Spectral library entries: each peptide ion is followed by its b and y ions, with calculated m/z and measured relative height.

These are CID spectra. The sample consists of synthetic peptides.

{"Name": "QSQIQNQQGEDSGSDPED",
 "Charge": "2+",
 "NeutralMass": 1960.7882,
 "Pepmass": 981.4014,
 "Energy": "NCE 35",
 "ms2": [[344.156,6,"b3+"],[360.140,74,"y3+"],[457.241,27,"b4+"],[475.167,26,"y4+"],[562.199,6,"y5+"],[585.299,38,"b5+"],[619.221,15,"y6+"],[699.342,24,"b6+"],[706.253,39,"y7+"],[821.280,49,"y8+"],[827.401,23,"b7+"],[950.322,20,"y9+"],[955.459,63,"b8+"],[1007.344,88,"y10+"],[1012.481,6,"b9+"],[1135.402,42,"y11+"],[1141.523,50,"b10+"],[1256.550,56,"b11+"],[1263.461,17,"y12+"],[1343.582,23,"b12+"],[1377.504,66,"y13+"],[1400.604,2,"b13+"],[1487.636,45,"b14+"],[1505.562,41,"y14+"],[1602.663,100,"b15+"]]}

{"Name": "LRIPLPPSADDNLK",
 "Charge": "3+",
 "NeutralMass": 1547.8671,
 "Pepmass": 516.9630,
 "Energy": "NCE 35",
 "ms2": [[240.668,1,"b4++"],[297.210,3,"b5++"],[345.737,53,"b6++"],[383.277,3,"b3+"],[394.263,6,"b7++"],[430.211,2,"y8++"],[437.779,4,"b8++"],[473.298,4,"b9++"],[478.738,73,"y9++"],[489.267,3,"y4+"],[593.413,100,"b5+"],[604.294,3,"y5+"],[645.346,1,"b12++"],[675.331,5,"y6+"],[690.466,2,"b6+"],[701.888,1,"b13++"],[762.363,3,"y7+"],[859.416,21,"y8+"],[956.468,1,"y9+"]]}

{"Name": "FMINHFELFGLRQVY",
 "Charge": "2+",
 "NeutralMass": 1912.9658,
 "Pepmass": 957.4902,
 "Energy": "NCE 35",
 "ms2": [[279.116,21,"b2+"],[392.200,3,"b3+"],[409.208,2,"y3+"],[441.745,6,"y7++"],[506.243,2,"b4+"],[516.752,2,"b8++"],[565.309,19,"y4+"],[590.286,2,"b9++"],[618.797,3,"b10++"],[636.343,2,"y10++"],[643.302,15,"b5+"],[675.339,5,"b11++"],[678.393,13,"y5+"],[704.872,15,"y11++"],[735.415,47,"y6+"],[753.390,19,"b12++"],[761.894,13,"y12++"],[790.370,18,"b6+"],[817.419,45,"b13++"],[818.436,28,"y13++"],[866.953,100,"b14++"],[882.483,37,"y7+"],[883.956,17,"y14++"],[919.413,19,"b7+"],[995.567,30,"y8+"],[1032.497,17,"b8+"],[1124.610,36,"y9+"],[1179.566,24,"b9+"],[1236.587,8,"b10+"],[1271.678,48,"y10+"],[1349.671,10,"b11+"],[1408.737,20,"y11+"],[1505.772,7,"b12+"],[1522.780,10,"y12+"],[1635.864,13,"y13+"]]}

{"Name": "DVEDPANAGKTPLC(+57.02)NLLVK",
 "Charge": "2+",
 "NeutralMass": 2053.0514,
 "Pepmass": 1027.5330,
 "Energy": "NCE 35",
 "ms2": [[586.392,1,"y5+"],[598.283,2,"b12++"],[714.406,3,"y13++"],[741.305,2,"b7+"],[746.423,2,"y6+"],[749.924,1,"y14++"],[791.862,1,"b15++"],[798.451,100,"y15++"],[812.342,7,"b8+"],[848.404,5,"b16++"],[855.964,9,"y16++"],[869.364,2,"b9+"],[904.946,4,"b17++"],[920.485,6,"y17++"],[954.480,4,"b18++"],[956.560,22,"y8+"],[970.019,15,"y18++"],[997.458,3,"b10+"],[1057.607,14,"y9+"],[1098.506,6,"b11+"],[1185.702,3,"y10+"],[1242.724,13,"y11+"],[1308.643,1,"b13+"],[1313.761,6,"y12+"],[1427.804,2,"y13+"],[1595.894,1,"y15+"],[1808.885,1,"b17+"]]}

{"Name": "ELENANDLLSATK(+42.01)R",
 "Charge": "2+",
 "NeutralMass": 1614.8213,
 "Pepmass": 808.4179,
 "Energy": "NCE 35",
 "ms2": [[345.224,12,"y2+"],[372.177,1,"b3+"],[446.272,37,"y3+"],[517.309,23,"y4+"],[530.293,2,"y9++"],[557.257,6,"b5+"],[604.341,100,"y5+"],[622.833,3,"y11++"],[671.299,3,"b6+"],[687.355,9,"y12++"],[717.425,37,"y6+"],[743.897,2,"y13++"],[786.326,7,"b7+"],[830.509,14,"y7+"],[899.411,7,"b8+"],[945.536,12,"y8+"],[1012.495,21,"b9+"],[1059.579,25,"y9+"],[1099.527,6,"b10+"],[1130.616,8,"y10+"],[1170.564,9,"b11+"],[1244.659,11,"y11+"],[1271.611,5,"b12+"],[1373.702,2,"y12+"],[1441.717,3,"b13+"]]}

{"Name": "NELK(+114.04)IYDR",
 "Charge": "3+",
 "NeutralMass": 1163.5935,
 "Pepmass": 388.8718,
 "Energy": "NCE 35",
 "ms2": [[175.119,10,"y1+"],[227.108,17,"y3++"],[244.093,25,"b2+"],[283.650,19,"y4++"],[290.146,23,"y2+"],[300.161,39,"b4++"],[356.703,49,"b5++"],[357.177,43,"b3+"],[404.719,24,"y5++"],[438.235,9,"b6++"],[453.209,100,"y3+"],[461.261,77,"y6++"],[495.748,3,"b7++"],[525.783,35,"y7++"],[566.293,36,"y4+"],[599.315,9,"b4+"],[712.399,3,"b5+"]]}

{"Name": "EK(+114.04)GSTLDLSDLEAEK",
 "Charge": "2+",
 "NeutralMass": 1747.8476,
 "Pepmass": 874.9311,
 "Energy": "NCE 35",
 "ms2": [[276.155,3,"y2+"],[347.193,24,"y3+"],[372.188,13,"b2+"],[429.209,5,"b3+"],[452.735,4,"y8++"],[476.235,21,"y4+"],[479.746,6,"b8++"],[516.241,3,"b4+"],[580.775,8,"b10++"],[589.319,45,"y5+"],[617.289,4,"b5+"],[637.317,2,"b11++"],[689.341,2,"y13++"],[701.838,1,"b12++"],[704.346,31,"y6+"],[730.373,12,"b6+"],[791.378,83,"y7+"],[801.878,3,"b14++"],[810.410,25,"y14++"],[845.400,12,"b7+"],[904.462,71,"y8+"],[958.484,10,"b8+"],[1019.489,100,"y9+"],[1045.516,5,"b9+"],[1132.573,33,"y10+"],[1160.543,12,"b10+"],[1233.621,32,"y11+"],[1273.627,8,"b11+"],[1320.653,19,"y12+"],[1377.674,88,"y13+"],[1402.670,10,"b12+"],[1473.707,3,"b13+"],[1602.749,6,"b14+"]]}

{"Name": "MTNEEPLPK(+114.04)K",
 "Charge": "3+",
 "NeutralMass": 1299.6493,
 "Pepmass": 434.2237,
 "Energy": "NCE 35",
 "ms2": [[233.095,2,"b2+"],[243.655,24,"y3++"],[348.724,27,"y5++"],[389.251,2,"y2+"],[413.245,3,"y6++"],[476.181,4,"b4+"],[477.766,3,"y7++"],[486.303,100,"y3+"],[534.788,9,"y8++"],[577.779,1,"b9++"],[585.312,8,"y9++"],[599.388,2,"y4+"],[605.224,18,"b5+"],[696.440,7,"y5+"],[702.276,36,"b6+"],[815.360,5,"b7+"]]}